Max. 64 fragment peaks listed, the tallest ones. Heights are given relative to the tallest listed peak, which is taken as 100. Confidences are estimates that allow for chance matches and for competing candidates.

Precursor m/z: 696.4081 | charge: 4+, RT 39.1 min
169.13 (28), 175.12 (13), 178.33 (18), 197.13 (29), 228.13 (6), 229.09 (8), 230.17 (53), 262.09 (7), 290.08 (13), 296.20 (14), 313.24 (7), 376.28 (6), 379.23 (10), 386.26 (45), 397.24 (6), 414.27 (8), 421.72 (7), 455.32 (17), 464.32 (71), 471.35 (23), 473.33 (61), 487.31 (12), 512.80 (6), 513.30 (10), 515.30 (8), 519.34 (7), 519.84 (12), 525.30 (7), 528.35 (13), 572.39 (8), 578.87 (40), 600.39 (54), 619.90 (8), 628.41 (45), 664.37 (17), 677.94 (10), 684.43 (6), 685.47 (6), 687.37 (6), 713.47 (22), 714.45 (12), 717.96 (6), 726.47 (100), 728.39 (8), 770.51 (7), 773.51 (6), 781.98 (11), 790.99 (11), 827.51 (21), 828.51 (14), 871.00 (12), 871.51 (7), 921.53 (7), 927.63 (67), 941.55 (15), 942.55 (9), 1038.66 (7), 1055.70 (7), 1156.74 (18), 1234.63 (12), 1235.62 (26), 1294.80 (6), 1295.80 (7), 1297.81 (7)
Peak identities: {"y1 +K[+229.1629]": 376.28, "y2 +P": 473.33, "y4 +PK[+229.1629]": 927.63, "y4^2": 464.32, "y5 +Q": 1055.70, "y5^2": 528.35, "y6 +T": 1156.74, "y6^2": 578.87, "y7^2 +V": 628.41, "y8^2 +V": 677.94, "y9^2 +P": 726.47, "y10^2 +E": 790.99, "y11^2 +C[+57.0215]": 871.00, "y12^2 +T": 921.53, "b2 +IK[+229.1629]": 471.35, "b3 +E": 600.39, "b4 +L": 713.47, "b5 +N": 827.51, "b6 +N": 941.55, "y2-H2O": 455.32, "y5-NH3": 1038.66, "y5-NH3^2": 519.84, "y7-NH3^2": 619.90, "y9-NH3^2": 717.96, "y10-H2O^2": 781.98, "b7-H2O^2": 512.80, "b7-NH3^2": 513.30, "a3": 572.39, "int. PV-CO": 169.13, "int. PV": 197.13, "int. LN": 228.13, "int. NN": 229.09, "int. TC[+57.0215]": 262.09, "int. C[+57.0215]E": 290.08, "int. PVV": 296.20, "int. PVVT": 397.24, "int. K[+229.1629]E": 487.31, "int. PVVTQ": 525.30, "intact tag": 230.17}
Possible peptides:
  IK[+229.1629]ELNNTC[+57.0215]EPVVTQPK[+229.1629]PK[+229.1629] (99%)
Formula: C115[13C]12H215N28[15N]3O35S
Share of listed intensity explained: 76%
Backbone bonds with an ion: 15 of 17
Organism: Homo sapiens
Observed mass: 2781.603 Da
Residues whose order the peaks leave open: I1-K2, P15-K16

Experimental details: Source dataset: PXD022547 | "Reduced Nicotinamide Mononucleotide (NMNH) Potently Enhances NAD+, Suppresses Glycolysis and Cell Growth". Organism of origin: Homo sapiens. Conditions of this sample: material: cultured cells. Protease: trypsin. Which instrument and fragmentation? Orbitrap Fusion Lumos and HCD.